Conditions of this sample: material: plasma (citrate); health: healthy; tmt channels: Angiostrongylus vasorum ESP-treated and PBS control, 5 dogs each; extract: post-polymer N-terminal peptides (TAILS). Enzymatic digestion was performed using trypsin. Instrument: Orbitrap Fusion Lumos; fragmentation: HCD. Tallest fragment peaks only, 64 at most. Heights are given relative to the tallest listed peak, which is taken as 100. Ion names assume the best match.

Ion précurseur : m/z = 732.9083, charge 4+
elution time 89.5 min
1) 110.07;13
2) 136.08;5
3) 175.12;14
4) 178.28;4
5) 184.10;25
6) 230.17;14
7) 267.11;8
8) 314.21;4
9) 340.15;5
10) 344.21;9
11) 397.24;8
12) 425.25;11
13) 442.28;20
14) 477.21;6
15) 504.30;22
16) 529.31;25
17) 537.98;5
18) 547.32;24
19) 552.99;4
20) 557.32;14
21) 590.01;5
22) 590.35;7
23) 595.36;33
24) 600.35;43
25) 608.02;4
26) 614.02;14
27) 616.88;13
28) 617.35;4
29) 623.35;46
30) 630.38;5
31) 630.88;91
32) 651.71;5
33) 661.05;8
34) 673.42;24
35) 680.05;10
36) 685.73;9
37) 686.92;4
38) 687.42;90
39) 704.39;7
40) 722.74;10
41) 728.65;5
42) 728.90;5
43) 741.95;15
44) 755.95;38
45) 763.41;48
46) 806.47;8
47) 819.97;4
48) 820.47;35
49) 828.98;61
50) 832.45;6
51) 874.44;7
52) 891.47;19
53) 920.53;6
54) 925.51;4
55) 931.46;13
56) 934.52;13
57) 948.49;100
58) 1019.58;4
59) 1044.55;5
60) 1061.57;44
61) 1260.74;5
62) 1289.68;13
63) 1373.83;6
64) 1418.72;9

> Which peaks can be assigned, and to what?
175.12 = y1 +R, 442.28 = y4 +PVA, 529.31 = y5 +S, 600.35 = y6 +A, 763.41 = y7 +Y, 891.47 = y8 +Q, 948.49 = y9 +G, 1061.57 = y10 +L, 1289.68 = y11 +K[Succinyl], 1418.72 = y12 +E, 344.21 = b1 +[TMT6plex]-N, 557.32 = b3 +VN, 704.39 = b4 +F, 832.45 = b5 +Q, 595.36 = b6^2+ +K[TMT6plex], 1260.74 = b7 +A, 630.88 = b7^2+, 1373.83 = b8 +I, 687.42 = b8^2+, 755.95 = b9^2+ +H, 504.30 = b9^3+, 820.47 = b10^2+ +E, 547.32 = b10^3+, 934.52 = b11^2+ +K[Succinyl], 623.35 = b11^3+, 661.05 = b12^3+ +L, 1019.58 = b13^2+ +G, 680.05 = b13^3+, 722.74 = b14^3+ +Q, 425.25 = y4-NH3, 874.44 = y8-NH3, 931.46 = y9-NH3, 1044.55 = y10-NH3, 728.65 = precursor-NH3^4+, 267.11 = internal HE, 110.07 = imm. H, 136.08 = imm. Y, 230.17 = whole tag, 728.90 = precursor-NH3^4+ 13C

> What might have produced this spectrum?
1. [TMT6plex]-NVNFQK[TMT6plex]AIHEK[Succinyl]LGQYASPVAR (90%)